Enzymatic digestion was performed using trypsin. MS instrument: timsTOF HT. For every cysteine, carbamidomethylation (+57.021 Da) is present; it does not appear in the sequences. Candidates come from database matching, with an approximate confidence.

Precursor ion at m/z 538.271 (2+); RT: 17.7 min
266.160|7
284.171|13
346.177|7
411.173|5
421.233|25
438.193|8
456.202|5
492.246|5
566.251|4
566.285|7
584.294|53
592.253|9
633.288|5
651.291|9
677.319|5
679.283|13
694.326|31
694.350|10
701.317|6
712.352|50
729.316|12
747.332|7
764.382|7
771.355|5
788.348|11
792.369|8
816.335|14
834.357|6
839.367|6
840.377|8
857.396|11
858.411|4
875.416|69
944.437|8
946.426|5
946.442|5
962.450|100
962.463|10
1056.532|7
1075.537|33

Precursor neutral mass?
1074.527 Da, obtained as 2 × (m/z − 1.00728).

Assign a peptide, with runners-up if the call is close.
LSYQYHHK, probability 99%

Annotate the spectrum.
y2 +HK at 284.171, y3 +H at 421.233, y4 +Y at 584.294, y5 +Q at 712.352, y6 +Y at 875.416, y7 +S at 962.450, b4 at 492.246, b6 +YH at 792.369, y2-H2O at 266.160, y4-H2O at 566.285, y7-H2O at 944.437, b3-H2O at 346.177, p at 1075.537, internal-QYHH at 566.251, internal-YQYH at 592.253